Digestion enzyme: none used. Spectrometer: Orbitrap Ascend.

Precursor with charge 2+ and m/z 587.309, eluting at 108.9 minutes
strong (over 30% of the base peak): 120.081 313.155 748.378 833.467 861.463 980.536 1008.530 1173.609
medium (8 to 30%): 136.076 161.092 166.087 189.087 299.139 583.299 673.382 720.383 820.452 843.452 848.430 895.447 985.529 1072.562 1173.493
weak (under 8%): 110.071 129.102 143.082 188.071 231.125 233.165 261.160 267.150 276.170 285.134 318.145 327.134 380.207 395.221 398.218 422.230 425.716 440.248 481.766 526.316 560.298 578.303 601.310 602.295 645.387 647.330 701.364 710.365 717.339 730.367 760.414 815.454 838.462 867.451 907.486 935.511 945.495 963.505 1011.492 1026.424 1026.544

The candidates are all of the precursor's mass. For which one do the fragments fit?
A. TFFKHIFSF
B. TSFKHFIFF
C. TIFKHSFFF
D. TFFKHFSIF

B
A count of matched b and y ions gives 3 for A, 11 for B, 5 for C and 4 for D.

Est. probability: 99%
Labelled peaks:
110.07  imm. H
120.08  imm. F
161.09  a(2)
166.09  y(1)
189.09  b(2)
233.17  internal-FI-CO
261.16  internal-FI
276.17  internal-FK
285.13  internal-HF
313.16  y(2)
318.15  b(3)-H2O
398.22  internal-HFI
422.23  b(7)-H2O++
526.32  internal-KHFI
560.30  internal-FKHF
578.30  p-H2O++
583.30  b(5)-H2O
601.31  b(5)
710.37  y(5)
720.38  a(6)
730.37  b(6)-H2O
748.38  b(6)
833.47  a(7)
838.46  y(6)
843.45  b(7)-H2O
861.46  b(7)
980.54  a(8)
985.53  y(7)
1008.53  b(8)
1072.56  y(8)
1173.61  p
Further peaks fit a co-eluting peptide: YYFVFDHAL, charge 2, m/z 587.78; its peaks: b(2) 327.13, y(5) 602.30, y(6) 701.36, y(7) 848.43, y(8) 1011.49